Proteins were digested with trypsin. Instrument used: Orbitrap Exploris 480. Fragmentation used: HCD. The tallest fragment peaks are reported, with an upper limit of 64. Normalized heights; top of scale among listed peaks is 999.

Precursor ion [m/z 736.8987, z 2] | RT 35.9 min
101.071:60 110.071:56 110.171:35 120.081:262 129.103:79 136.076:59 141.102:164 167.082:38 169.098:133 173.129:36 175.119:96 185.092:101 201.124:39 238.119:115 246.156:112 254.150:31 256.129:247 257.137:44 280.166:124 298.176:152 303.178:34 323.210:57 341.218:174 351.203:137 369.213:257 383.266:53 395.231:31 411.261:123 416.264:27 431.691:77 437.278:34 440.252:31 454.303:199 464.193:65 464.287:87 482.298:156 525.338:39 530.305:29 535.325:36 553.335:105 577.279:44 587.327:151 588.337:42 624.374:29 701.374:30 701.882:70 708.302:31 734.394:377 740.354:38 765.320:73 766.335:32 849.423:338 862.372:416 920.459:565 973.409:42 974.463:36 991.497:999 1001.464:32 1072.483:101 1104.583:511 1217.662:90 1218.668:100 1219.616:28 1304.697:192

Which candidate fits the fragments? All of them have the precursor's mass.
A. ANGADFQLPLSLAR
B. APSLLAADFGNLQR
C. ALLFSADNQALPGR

B, i.e. APSLLAADFGNLQR. Compare the matched b and y ions: 3 for A, 19 for B and 2 for C.

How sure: 99%
Assigned peaks:
mz,ion
175.119,y1
303.178,y2
416.264,y3
530.305,y4
587.327,y5
734.394,y6
849.423,y7
920.459,y8
991.497,y9
1104.583,y10
1217.662,y11
1304.697,y12
701.374,y13++
169.098,b2
256.129,b3
369.213,b4
482.298,b5
553.335,b6
624.374,b7
974.463,y9-NH3
238.119,b3-H2O
351.203,b4-H2O
464.287,b5-H2O
535.325,b6-H2O
141.102,a2
341.218,a4
454.303,a5
525.338,a6
167.082,int(PS-H2O)
173.129,int(SL-CO)
185.092,int(PS)
201.124,int(SL)
280.166,int(PSL-H2O)
298.176,int(PSL)
411.261,int(PSLL)
101.071,imm(Q)
120.081,imm(F)
1218.668,y11 M+1